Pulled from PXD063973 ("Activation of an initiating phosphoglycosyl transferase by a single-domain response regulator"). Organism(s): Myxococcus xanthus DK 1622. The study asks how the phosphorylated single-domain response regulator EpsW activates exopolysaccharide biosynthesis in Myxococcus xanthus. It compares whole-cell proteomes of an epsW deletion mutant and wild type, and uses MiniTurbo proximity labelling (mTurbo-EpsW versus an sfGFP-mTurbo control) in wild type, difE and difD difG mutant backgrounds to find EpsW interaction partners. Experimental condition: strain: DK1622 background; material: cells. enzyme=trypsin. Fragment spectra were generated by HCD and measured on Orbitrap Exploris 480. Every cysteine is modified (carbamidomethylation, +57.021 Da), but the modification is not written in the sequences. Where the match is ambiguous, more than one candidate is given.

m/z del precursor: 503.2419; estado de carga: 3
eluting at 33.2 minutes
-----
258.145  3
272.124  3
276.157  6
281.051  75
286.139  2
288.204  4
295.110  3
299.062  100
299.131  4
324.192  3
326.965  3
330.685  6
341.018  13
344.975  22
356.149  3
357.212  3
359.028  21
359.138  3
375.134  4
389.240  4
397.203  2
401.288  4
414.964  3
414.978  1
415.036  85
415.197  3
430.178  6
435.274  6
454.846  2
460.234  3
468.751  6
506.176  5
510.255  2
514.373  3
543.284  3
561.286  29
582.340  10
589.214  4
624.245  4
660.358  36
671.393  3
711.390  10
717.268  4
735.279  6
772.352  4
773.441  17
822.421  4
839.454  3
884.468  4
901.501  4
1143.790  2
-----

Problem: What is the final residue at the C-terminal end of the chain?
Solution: It is lysine (K).

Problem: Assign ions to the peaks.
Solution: y2 at 276.16, y3 at 389.24, y5 at 561.29, y6 at 660.36, y6 2+ at 330.69, y7 at 773.44, y8 at 901.50, b4 at 375.13, b5 at 506.18, b7 at 735.28, y2-H2O at 258.15, y5-H2O at 543.28, y8-NH3 at 884.47, b6-H2O at 589.21, b7-H2O at 717.27, internal VGD at 272.12, internal GDL at 286.14

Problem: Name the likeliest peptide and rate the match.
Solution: AGDMMTQIVGDLEK (confidence 0.99)

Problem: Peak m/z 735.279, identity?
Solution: The peak at m/z 735.279 comes from b7, that is, the first 7 residues (AGDMMTQ), charge 1+.

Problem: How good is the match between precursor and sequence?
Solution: The calculated m/z is 503.2425, so the error is -1.3 ppm.

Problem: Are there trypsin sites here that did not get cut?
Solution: It has none.